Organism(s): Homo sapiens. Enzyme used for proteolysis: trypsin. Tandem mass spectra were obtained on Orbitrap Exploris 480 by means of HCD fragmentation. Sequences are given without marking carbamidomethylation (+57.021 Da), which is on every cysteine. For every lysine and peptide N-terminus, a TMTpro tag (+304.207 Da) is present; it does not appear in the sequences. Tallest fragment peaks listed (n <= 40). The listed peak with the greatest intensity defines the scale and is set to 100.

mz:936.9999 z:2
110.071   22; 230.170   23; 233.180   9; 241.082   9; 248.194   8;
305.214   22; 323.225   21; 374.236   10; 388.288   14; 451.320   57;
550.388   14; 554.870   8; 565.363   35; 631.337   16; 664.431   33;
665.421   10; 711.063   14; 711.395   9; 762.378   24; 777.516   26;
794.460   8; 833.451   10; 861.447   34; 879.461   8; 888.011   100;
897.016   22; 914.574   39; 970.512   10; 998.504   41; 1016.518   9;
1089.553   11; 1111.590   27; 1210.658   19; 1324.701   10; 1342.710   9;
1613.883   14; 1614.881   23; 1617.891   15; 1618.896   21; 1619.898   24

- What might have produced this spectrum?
  S[+79.9663]QEMVHLVNK (0.99)

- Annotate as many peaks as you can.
    110.071 imm H
  305.214 tag ion
  451.320 y1
  565.363 y2
  631.337 b3-H3PO4
  664.431 y3
  762.378 b4-H3PO4
  777.516 y4
  861.447 b5-H3PO4
  888.011 p-H3PO4 2+
  914.574 y5
  998.504 b6-H3PO4
  1111.590 b7-H3PO4
  1210.658 b8-H3PO4
  1324.701 b9-H3PO4

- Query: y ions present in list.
  y1, y2, y3, y4 and y5.